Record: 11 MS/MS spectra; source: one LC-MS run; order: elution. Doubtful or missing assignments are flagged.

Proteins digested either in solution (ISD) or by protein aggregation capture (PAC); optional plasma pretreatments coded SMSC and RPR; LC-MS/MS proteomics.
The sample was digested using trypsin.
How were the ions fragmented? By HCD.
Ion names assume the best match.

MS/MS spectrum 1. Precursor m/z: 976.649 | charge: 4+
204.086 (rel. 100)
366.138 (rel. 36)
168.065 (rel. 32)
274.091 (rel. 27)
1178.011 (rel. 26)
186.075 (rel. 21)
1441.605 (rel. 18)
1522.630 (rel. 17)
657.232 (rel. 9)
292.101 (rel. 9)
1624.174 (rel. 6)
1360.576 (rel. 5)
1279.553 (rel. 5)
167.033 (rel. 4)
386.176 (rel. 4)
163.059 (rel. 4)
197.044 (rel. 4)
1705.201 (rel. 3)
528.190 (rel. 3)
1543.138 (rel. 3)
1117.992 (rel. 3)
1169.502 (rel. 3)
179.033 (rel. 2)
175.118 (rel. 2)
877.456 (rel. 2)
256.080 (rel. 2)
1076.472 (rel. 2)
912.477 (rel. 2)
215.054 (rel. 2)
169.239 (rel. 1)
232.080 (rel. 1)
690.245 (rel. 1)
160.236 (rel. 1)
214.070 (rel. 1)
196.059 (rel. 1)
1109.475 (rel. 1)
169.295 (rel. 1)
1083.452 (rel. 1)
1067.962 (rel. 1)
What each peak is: -
Candidate sequences: not identified

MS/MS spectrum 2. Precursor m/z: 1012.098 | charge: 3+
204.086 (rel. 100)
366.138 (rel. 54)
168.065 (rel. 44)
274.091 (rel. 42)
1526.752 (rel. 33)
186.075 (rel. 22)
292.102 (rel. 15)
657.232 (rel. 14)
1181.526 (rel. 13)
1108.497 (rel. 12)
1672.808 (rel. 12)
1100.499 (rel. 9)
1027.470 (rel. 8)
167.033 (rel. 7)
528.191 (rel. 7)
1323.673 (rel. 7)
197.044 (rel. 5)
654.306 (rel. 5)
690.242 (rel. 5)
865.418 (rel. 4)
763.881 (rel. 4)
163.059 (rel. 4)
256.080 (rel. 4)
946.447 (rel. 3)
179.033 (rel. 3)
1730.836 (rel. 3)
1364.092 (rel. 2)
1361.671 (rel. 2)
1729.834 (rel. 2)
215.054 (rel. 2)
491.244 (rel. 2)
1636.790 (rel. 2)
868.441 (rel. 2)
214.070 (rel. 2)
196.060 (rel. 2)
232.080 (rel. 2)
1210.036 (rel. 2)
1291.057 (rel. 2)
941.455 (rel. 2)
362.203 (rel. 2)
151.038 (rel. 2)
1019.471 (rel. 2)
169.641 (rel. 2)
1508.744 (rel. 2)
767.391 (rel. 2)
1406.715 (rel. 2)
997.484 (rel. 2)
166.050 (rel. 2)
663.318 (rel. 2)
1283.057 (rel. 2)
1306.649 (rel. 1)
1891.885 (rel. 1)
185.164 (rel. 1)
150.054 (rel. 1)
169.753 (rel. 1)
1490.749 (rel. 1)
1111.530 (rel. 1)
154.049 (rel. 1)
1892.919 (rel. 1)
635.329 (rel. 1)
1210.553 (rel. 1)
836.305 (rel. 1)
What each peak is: 362.203 = y3; 491.244 = y4; 654.306 = y5; 767.391 = y6; 868.441 = y7; 997.484 = y8; 1111.530 = y9; 185.164 = a2; 168.065 = HexNAc-2H2O; 186.075 = HexNAc-H2O; 204.086 = HexNAc; 274.091 = NeuAc-H2O; 292.102 = NeuAc; 366.138 = HexHexNAc; 528.191 = Hex2HexNAc; 657.232 = HexHexNAcNeuAc; 763.881 = Y1++; 865.418 = Y2++; 946.447 = Y3++; 1027.470 = Y4++; 1108.497 = Y5++; 1323.673 = Y0; 1526.752 = Y1; 1729.834 = Y2; 1891.885 = Y3; 1730.836 = Y2 iso1
Candidate sequences:
* IVNETLYENTK plus an N-glycan near 1711 Da; its composition is open, high, 90%

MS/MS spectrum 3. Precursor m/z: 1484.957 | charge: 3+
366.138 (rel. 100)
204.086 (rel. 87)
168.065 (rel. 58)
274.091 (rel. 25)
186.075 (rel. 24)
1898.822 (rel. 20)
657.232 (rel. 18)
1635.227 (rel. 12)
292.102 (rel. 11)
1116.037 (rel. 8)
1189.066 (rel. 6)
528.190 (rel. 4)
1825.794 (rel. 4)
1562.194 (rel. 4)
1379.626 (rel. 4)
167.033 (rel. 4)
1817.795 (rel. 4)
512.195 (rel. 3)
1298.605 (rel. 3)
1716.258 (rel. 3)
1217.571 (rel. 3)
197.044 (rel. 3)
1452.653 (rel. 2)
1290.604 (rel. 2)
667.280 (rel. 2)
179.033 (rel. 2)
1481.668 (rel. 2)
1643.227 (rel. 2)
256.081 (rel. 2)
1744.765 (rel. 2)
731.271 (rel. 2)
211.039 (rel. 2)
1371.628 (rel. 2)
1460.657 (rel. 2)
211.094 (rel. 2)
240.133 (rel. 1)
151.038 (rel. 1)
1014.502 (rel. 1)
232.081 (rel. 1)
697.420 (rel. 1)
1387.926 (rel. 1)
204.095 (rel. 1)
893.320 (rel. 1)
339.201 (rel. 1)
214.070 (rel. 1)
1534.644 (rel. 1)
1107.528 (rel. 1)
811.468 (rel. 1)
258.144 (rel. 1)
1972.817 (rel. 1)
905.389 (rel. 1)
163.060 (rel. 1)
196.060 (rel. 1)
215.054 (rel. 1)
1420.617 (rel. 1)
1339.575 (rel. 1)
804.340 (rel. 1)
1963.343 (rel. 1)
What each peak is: 667.280 = y6; 804.340 = y7; 905.389 = y8; 258.144 = b3; 697.420 = b7; 811.468 = b8; 240.133 = b3-H2O; 339.201 = b4-H2O; 168.065 = HexNAc-2H2O; 186.075 = HexNAc-H2O; 204.086 = HexNAc; 274.091 = NeuAc-H2O; 292.102 = NeuAc; 366.138 = HexHexNAc; 512.195 = HexHexNAcFuc; 528.190 = Hex2HexNAc; 657.232 = HexHexNAcNeuAc; 1014.502 = Y0++; 1116.037 = Y1++; 1189.066 = Y1+Fuc++; 1217.571 = Y2++; 1290.604 = Y2+Fuc++; 1298.605 = Y3++; 1379.626 = Y4++; 1460.657 = Y5++
Candidate sequences:
* VASVININPN(HexNAc5Hex6Fuc1NeuAc1)TTHSTGSC(cam)R, high, 90%

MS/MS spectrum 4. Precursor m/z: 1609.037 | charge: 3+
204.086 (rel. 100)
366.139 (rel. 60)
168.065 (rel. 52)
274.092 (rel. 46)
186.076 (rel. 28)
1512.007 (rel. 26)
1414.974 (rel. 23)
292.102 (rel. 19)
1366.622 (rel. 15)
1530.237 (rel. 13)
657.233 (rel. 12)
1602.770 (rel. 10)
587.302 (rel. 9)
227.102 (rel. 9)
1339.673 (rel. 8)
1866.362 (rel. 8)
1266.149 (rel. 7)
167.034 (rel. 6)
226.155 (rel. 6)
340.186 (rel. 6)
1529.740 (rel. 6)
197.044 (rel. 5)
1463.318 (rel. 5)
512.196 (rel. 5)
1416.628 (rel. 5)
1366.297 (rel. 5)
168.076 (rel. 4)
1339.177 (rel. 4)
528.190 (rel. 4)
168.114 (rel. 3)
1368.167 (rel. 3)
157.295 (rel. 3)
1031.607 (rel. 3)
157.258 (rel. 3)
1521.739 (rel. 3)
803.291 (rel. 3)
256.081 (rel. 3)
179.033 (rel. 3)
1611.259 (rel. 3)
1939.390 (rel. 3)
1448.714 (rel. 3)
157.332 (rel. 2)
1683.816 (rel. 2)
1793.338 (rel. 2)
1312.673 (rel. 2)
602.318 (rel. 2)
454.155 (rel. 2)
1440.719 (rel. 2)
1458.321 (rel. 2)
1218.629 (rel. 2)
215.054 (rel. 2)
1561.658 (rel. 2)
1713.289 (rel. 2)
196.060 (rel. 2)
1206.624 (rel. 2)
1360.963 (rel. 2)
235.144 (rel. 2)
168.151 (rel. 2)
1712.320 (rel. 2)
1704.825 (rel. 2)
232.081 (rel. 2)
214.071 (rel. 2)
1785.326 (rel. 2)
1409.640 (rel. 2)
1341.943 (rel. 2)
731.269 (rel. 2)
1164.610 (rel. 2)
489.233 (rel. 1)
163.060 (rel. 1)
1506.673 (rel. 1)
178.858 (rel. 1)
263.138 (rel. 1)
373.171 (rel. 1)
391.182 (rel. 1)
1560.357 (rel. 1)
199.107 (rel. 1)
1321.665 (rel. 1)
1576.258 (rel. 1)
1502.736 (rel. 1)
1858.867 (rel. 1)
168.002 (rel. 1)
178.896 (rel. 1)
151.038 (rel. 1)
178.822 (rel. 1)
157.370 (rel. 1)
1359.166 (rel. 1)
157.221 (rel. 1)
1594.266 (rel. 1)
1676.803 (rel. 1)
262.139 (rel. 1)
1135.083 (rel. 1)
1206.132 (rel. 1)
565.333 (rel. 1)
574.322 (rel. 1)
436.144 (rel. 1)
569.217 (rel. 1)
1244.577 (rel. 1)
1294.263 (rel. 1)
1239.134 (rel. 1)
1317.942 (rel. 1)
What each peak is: 262.139 = y2; 391.182 = y3; 587.302 = y5; 263.138 = b2; 489.233 = b4; 602.318 = b5; 373.171 = y3-H2O; 235.144 = a2; 574.322 = a5; 168.065 = HexNAc-2H2O; 186.076 = HexNAc-H2O; 204.086 = HexNAc; 366.139 = HexHexNAc; 512.196 = HexHexNAcFuc; 528.190 = Hex2HexNAc; 1164.610 = Y0++; 1266.149 = Y1++; 1339.177 = Y1+Fuc++; 1440.719 = Y2+Fuc++; 1448.714 = Y3++; 1529.740 = Y4++; 199.107 = int(PE-CO); 226.155 = int(PK); 227.102 = int(PE); 340.186 = int(PEL); 565.333 = int(PELPK); 1339.673 = Y1+Fuc++ iso1; 1530.237 = Y4++ iso1
Candidate sequences:
* VYPELPKPSISSNNSKPVEDK with an N-glycan of about 2497 Da, composition not settled, high, 90%

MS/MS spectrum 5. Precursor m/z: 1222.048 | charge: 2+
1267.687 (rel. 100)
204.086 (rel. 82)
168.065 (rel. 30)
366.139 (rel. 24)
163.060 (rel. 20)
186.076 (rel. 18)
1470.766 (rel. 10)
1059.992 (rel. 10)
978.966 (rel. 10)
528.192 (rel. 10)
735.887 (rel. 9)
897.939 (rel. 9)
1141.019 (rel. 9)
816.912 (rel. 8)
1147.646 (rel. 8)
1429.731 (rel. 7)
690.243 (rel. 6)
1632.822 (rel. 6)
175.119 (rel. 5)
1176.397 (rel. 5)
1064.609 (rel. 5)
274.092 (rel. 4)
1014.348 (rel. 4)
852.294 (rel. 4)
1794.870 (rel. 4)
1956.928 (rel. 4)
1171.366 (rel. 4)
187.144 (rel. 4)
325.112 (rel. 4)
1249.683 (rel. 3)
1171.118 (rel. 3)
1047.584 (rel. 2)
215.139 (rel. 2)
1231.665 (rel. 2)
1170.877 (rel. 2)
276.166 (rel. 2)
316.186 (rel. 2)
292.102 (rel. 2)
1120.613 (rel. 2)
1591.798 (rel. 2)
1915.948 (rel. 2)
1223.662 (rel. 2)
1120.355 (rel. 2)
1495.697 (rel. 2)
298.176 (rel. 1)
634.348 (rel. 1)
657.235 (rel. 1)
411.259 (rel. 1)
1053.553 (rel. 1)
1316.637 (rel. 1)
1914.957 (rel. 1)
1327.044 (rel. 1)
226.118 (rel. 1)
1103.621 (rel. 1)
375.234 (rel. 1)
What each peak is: 175.119 = y1; 276.166 = y2; 375.234 = y3; 215.139 = b2; 316.186 = b3; 298.176 = b3-H2O; 411.259 = b4-H2O; 187.144 = a2; 168.065 = HexNAc-2H2O; 186.076 = HexNAc-H2O; 204.086 = HexNAc; 366.139 = HexHexNAc; 528.192 = Hex2HexNAc; 634.348 = Y1++; 735.887 = Y2++; 816.912 = Y3++; 897.939 = Y4++; 978.966 = Y5++; 1064.609 = Y0; 1267.687 = Y1; 1470.766 = Y2; 1632.822 = Y3; 1794.870 = Y4; 1956.928 = Y5
Candidate sequences:
* TLTLFNVTR carrying about 1378 Da of N-glycan of unsettled composition, high, 90%

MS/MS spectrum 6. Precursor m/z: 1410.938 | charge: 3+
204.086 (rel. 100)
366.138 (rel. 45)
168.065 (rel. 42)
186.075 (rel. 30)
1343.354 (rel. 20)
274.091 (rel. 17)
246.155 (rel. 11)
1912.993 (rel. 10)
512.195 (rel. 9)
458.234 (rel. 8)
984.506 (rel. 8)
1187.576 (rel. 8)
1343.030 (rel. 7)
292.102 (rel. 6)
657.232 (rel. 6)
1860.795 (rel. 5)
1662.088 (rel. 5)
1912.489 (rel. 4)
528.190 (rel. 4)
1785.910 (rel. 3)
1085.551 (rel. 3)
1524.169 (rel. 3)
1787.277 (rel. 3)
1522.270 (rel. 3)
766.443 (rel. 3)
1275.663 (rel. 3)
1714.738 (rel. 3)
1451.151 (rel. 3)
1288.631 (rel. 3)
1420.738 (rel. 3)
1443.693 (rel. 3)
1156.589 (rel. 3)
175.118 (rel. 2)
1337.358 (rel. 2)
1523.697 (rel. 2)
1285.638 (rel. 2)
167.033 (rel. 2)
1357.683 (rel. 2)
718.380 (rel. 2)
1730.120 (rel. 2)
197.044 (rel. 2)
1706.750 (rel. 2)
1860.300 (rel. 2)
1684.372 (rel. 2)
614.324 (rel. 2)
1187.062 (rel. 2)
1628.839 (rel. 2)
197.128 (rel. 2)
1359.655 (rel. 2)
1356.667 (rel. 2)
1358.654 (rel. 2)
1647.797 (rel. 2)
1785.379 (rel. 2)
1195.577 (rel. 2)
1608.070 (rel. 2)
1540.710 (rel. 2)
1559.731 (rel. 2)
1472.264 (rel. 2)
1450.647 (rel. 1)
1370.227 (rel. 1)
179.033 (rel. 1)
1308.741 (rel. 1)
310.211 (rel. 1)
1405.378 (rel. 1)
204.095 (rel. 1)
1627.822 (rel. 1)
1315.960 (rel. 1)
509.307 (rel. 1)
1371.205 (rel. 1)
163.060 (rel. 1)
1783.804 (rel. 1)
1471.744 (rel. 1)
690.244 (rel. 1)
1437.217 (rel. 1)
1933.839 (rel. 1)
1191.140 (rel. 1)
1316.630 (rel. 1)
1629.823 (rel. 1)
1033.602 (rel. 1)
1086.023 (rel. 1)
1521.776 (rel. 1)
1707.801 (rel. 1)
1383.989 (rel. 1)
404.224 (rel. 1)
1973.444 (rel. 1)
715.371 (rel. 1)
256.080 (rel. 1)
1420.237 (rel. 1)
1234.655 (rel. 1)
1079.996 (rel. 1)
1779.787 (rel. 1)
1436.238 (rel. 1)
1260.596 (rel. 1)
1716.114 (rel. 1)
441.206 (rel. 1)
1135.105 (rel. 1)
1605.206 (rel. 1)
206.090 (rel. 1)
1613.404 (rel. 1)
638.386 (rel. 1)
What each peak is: 175.118 = y1; 404.224 = y4; 718.380 = y7; 1195.577 = y11; 1358.654 = y12; 614.324 = y6-NH3; 197.128 = b2-H2O; 168.065 = HexNAc-2H2O; 186.075 = HexNAc-H2O; 204.086 = HexNAc; 274.091 = NeuAc-H2O; 292.102 = NeuAc; 366.138 = HexHexNAc; 512.195 = HexHexNAcFuc; 528.190 = Hex2HexNAc; 657.232 = HexHexNAcNeuAc; 1187.062 = Y1++; 1450.647 = Y4++; 1359.655 = y12 iso1; 1451.151 = Y4++ iso1
Candidate sequences:
* ITPNNN(HexNAc4Hex5Fuc1NeuAc1)GTYAC(cam)FVSNLATGR selected as M+1, high, 90%

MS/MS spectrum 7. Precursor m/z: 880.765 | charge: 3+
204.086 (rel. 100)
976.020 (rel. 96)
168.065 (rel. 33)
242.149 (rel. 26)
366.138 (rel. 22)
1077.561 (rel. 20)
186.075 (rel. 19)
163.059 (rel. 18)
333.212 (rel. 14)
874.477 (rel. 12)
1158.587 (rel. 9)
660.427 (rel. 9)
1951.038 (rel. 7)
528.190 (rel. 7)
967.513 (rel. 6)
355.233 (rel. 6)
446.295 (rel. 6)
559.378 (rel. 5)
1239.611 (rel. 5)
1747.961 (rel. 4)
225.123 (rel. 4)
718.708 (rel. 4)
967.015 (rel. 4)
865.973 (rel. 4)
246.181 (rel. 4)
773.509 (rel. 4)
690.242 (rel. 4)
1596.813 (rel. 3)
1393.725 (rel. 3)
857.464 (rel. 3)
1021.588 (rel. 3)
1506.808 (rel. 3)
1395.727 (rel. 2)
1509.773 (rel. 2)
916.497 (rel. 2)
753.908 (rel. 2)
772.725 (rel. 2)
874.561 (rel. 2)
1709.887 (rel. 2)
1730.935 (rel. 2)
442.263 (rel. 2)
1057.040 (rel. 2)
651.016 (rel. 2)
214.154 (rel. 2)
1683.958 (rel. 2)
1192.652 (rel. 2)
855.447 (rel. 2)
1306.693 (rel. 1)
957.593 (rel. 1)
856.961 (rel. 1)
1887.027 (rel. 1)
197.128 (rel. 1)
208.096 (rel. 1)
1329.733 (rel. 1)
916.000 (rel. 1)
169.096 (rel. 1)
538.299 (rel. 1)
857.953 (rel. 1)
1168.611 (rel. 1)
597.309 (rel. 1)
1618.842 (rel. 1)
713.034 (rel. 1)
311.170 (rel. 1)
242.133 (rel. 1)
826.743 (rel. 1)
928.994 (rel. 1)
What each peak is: 246.181 = y2; 333.212 = y3; 446.295 = y4; 559.378 = y5; 660.427 = y6; 773.509 = y7; 874.561 = y8; 1021.588 = y9; 1192.652 = y11; 1306.693 = y12; 1393.725 = y13; 1506.808 = y14; 753.908 = y14++; 242.149 = b2; 355.233 = b3; 442.263 = b4; 957.593 = y9-CH4SO; 1329.733 = y13-CH4SO; 225.123 = b2-NH3; 538.299 = b5-H2O; 214.154 = a2; 168.065 = HexNAc-2H2O; 186.075 = HexNAc-H2O; 204.086 = HexNAc; 366.138 = HexHexNAc; 528.190 = Hex2HexNAc; 651.016 = Y1+++; 718.708 = Y2+++; 772.725 = Y3+++; 826.743 = Y4+++; 874.477 = Y0++; 976.020 = Y1++; 1077.561 = Y2++; 1158.587 = Y3++; 1239.611 = Y4++; 1747.961 = Y0; 1951.038 = Y1
Candidate sequences:
* LQLSNGN(HexNAc2Hex3)M(ox)TLTLLSVK, high, 90%

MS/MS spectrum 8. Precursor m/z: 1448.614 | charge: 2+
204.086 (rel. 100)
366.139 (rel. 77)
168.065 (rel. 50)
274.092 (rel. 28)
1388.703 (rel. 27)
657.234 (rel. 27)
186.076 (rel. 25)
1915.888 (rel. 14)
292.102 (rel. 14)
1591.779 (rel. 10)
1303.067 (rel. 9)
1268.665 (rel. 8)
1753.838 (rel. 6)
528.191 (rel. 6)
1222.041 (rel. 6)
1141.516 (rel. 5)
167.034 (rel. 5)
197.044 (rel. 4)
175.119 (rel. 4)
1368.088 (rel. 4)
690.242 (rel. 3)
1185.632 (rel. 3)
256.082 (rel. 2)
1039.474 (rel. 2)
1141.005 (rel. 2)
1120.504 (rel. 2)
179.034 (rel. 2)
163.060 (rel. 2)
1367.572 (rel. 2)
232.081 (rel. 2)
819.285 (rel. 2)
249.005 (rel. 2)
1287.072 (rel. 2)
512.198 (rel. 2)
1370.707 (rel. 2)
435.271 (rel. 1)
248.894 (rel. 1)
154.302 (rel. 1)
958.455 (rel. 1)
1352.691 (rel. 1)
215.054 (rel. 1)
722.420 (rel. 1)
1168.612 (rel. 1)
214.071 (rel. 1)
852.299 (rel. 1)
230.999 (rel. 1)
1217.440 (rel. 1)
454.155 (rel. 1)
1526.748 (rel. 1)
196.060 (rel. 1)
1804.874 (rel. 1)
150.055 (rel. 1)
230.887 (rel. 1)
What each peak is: 175.119 = y1; 435.271 = y3; 722.420 = y6; 168.065 = HexNAc-2H2O; 186.076 = HexNAc-H2O; 204.086 = HexNAc; 274.092 = NeuAc-H2O; 292.102 = NeuAc; 366.139 = HexHexNAc; 528.191 = Hex2HexNAc; 657.234 = HexHexNAcNeuAc; 958.455 = Y4++; 1039.474 = Y5++; 1185.632 = Y0; 1388.703 = Y1; 1591.779 = Y2; 1753.838 = Y3; 1915.888 = Y4
Candidate sequences:
* SYNVTSVLFR, glycosylated (about 1711 Da of glycan, composition uncertain), high, 90%

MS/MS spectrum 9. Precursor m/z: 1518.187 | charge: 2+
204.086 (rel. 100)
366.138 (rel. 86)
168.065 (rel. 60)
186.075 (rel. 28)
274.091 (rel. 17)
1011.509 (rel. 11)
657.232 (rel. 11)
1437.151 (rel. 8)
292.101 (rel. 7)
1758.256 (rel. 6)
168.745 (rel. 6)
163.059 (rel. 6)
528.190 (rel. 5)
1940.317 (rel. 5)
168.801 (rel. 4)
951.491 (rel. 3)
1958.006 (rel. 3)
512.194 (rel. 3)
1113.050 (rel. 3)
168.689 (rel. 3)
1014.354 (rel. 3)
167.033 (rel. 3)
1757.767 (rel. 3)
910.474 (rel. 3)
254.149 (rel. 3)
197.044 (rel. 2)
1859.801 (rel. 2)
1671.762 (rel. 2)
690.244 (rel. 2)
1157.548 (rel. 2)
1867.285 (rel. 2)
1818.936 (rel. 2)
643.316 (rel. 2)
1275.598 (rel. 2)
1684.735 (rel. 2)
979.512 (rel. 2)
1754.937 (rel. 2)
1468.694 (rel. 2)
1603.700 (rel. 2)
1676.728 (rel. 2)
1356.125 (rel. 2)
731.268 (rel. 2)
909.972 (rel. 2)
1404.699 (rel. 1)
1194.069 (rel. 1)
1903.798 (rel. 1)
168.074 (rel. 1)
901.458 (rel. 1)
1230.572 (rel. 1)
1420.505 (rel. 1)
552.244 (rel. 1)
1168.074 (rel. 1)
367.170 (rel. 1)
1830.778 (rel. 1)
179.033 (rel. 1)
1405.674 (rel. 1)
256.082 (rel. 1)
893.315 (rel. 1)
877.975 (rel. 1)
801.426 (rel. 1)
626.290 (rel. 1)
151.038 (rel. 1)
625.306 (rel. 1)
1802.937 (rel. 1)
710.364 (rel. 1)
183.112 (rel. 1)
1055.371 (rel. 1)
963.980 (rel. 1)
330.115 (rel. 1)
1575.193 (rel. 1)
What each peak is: -
Candidate sequences: not identified

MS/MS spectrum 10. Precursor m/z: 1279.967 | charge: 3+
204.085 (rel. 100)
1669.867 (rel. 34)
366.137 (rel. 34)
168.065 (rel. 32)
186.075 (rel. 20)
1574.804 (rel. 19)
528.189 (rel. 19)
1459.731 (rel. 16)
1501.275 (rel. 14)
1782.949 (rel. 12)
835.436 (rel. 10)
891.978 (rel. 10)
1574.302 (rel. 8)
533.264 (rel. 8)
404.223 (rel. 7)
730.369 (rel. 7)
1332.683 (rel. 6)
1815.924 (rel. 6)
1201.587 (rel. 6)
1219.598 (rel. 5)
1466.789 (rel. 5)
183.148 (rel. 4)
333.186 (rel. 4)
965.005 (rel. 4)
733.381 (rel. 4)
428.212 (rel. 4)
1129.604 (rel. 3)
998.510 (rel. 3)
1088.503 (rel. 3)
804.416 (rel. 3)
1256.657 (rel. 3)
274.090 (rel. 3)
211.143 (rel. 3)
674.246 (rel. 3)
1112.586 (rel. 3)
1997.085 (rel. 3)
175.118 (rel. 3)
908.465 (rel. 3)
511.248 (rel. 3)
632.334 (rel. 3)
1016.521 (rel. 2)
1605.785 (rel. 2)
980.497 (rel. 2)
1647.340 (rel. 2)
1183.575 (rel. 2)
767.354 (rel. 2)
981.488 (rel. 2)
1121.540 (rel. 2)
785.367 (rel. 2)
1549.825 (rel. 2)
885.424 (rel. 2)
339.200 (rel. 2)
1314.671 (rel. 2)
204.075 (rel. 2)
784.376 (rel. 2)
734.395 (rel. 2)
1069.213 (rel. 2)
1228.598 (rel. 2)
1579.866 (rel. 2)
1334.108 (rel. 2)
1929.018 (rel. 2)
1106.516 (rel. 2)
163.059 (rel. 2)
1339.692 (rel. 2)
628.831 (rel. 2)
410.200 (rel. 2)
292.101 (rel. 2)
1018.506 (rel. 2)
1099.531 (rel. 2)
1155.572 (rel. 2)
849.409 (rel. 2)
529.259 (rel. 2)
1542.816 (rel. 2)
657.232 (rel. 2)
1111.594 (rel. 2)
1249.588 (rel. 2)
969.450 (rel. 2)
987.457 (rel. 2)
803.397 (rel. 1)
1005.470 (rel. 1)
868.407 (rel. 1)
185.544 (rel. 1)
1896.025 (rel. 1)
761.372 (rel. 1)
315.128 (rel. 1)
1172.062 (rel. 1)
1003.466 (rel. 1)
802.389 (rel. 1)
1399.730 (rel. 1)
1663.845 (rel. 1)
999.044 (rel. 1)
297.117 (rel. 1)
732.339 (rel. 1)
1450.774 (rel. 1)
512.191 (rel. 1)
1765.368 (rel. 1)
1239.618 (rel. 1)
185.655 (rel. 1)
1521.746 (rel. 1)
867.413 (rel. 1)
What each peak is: 175.118 = y1; 333.186 = y3; 404.223 = y4; 533.264 = y5; 632.334 = y6; 733.381 = y7; 804.416 = y8; 1256.657 = y12; 628.831 = y12++; 1466.789 = y14; 1579.866 = y15; 315.128 = b3; 428.212 = b4; 529.259 = b5; 802.389 = b8; 1016.521 = b10; 1129.604 = b11; 1239.618 = y12-NH3; 297.117 = b3-H2O; 410.200 = b4-H2O; 511.248 = b5-H2O; 784.376 = b8-H2O; 785.367 = b8-NH3; 885.424 = b9-H2O; 998.510 = b10-H2O; 1111.594 = b11-H2O; 1112.586 = b11-NH3; 168.065 = HexNAc-2H2O; 186.075 = HexNAc-H2O; 204.085 = HexNAc; 366.137 = HexHexNAc; 512.191 = HexHexNAcFuc; 528.189 = Hex2HexNAc; 1399.730 = Y1++; 1501.275 = Y2++; 1574.302 = Y2+Fuc++; 183.148 = int(LP-CO); 211.143 = int(LP); 339.200 = int(PLQ); 1574.804 = Y2+Fuc++ iso1
Candidate sequences:
* EANLTSSVTILPLPLQNATVEAGTR carrying about 1241 Da of N-glycan of unsettled composition, taking the precursor as the M+1 isotope peak, high, 90%

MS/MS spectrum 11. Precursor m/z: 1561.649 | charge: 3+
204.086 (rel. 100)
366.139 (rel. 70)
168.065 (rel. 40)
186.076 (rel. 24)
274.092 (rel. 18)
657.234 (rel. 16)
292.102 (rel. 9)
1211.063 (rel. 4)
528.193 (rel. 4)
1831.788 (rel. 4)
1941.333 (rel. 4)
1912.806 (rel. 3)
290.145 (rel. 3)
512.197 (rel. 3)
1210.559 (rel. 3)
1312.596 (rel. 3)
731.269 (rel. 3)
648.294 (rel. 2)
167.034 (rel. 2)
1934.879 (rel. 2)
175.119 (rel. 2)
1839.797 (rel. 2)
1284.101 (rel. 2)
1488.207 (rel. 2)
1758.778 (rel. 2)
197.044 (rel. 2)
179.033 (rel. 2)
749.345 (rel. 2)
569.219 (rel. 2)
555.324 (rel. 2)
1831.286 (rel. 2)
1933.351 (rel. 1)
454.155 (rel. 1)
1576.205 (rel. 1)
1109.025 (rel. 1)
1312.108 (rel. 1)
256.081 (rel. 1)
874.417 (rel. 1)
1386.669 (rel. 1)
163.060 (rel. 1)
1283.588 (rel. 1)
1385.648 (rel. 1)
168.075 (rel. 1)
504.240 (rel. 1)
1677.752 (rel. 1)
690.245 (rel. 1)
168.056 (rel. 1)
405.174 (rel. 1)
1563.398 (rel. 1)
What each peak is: 175.119 = y1; 290.145 = y2; 405.174 = y3; 504.240 = y4; 648.294 = y6; 749.345 = y7; 168.065 = HexNAc-2H2O; 186.076 = HexNAc-H2O; 204.086 = HexNAc; 274.092 = NeuAc-H2O; 292.102 = NeuAc; 366.139 = HexHexNAc; 512.197 = HexHexNAcFuc; 528.193 = Hex2HexNAc; 657.234 = HexHexNAcNeuAc; 1109.025 = Y0++; 1210.559 = Y1++; 1283.588 = Y1+Fuc++; 1312.108 = Y2++; 1211.063 = Y1++ iso1; 1284.101 = Y1+Fuc++ iso1
Candidate sequences:
* SLGSGGSVSQLFSN(HexNAc6Hex5Fuc1NeuAc1)FTGSVDDR, high, 90%